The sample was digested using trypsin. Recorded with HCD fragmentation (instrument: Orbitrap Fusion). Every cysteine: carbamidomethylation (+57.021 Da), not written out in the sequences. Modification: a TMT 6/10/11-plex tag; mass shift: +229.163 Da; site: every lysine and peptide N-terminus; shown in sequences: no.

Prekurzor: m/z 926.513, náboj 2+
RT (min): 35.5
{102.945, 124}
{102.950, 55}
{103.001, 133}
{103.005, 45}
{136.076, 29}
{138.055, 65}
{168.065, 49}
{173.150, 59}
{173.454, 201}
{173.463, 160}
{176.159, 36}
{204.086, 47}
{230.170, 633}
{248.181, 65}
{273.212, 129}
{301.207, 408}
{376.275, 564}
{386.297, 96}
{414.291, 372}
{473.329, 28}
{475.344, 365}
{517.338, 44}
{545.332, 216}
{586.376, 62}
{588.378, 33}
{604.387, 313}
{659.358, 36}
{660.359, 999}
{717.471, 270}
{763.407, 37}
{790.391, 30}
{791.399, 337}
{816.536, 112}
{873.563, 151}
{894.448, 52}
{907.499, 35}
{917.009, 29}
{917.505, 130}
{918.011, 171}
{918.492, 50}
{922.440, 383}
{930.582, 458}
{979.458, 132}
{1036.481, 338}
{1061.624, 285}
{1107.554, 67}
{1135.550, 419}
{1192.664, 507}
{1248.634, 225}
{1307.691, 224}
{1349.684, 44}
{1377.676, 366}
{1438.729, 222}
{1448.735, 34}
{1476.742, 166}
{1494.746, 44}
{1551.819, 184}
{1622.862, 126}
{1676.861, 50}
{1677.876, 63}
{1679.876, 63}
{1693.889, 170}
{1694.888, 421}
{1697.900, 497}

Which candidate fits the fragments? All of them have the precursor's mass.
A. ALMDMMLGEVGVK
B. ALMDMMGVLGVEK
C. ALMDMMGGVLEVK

The answer is ALMDMMGGVLEVK, option C.

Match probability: 99%
Assigned peaks:
376.28 → y1
475.34 → y2
604.39 → y3
717.47 → y4
816.54 → y5
873.56 → y6
930.58 → y7
1061.62 → y8
1192.66 → y9
1307.69 → y10
1438.73 → y11
1551.82 → y12
301.21 → b1
414.29 → b2
545.33 → b3
660.36 → b4
791.40 → b5
922.44 → b6
979.46 → b7
1036.48 → b8
1135.55 → b9
1248.63 → b10
1377.68 → b11
1476.74 → b12
586.38 → y3-H2O
273.21 → a1
386.30 → a2
517.34 → a3
763.41 → a5
894.45 → a6
1107.55 → a9
1349.68 → a11
917.51 → prec-H2O 2+
230.17 → cleaved tag
918.01 → prec-H2O 2+ 13C